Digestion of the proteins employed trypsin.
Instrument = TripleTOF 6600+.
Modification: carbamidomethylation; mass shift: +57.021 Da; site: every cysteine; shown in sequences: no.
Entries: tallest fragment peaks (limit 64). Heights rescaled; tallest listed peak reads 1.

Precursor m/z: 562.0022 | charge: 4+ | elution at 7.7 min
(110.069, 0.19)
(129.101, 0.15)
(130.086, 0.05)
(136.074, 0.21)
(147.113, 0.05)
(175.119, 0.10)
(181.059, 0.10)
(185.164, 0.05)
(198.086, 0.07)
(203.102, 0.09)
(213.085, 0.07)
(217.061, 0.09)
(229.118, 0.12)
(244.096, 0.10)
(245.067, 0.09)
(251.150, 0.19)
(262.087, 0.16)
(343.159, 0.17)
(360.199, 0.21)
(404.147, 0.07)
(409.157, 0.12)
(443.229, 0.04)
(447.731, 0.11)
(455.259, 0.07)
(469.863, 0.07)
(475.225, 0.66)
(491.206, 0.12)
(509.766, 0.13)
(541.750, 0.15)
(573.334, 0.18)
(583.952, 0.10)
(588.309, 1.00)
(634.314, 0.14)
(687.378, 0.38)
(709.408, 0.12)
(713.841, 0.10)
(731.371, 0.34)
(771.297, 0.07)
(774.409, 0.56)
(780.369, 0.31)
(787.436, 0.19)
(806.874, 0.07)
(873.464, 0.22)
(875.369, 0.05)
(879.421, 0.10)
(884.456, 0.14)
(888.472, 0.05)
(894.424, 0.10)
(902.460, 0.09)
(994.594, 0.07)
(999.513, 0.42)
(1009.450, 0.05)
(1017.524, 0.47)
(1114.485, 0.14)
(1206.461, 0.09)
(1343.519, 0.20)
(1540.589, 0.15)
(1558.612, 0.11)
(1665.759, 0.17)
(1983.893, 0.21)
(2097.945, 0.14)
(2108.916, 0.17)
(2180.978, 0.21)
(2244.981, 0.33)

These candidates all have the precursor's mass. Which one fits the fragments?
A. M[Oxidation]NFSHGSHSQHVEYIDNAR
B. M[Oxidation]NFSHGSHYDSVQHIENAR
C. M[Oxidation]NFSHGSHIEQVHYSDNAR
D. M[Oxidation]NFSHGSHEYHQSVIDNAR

D. Matching b and y ions: 9 for A, 7 for B, 8 for C and 15 for D.

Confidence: 99%
Fragment assignments:
ion	m/z
immonium H	110.069
immonium Y	136.074
y1	175.119
b2-CH4SO	198.086
int ID	229.118
b2	262.087
int IDN	343.159
y3	360.199
b3	409.157
y8-NH3++	443.229
y4	475.225
y5	588.309
y6	687.378
b13-NH3++	771.297
y7	774.409
y14++	806.874
y8-H2O	884.456
y8	902.460
b10	1206.461
b11	1343.519
b13-H2O	1540.589
b13	1558.612
y17	1983.893
y18	2097.945
precursor	2244.981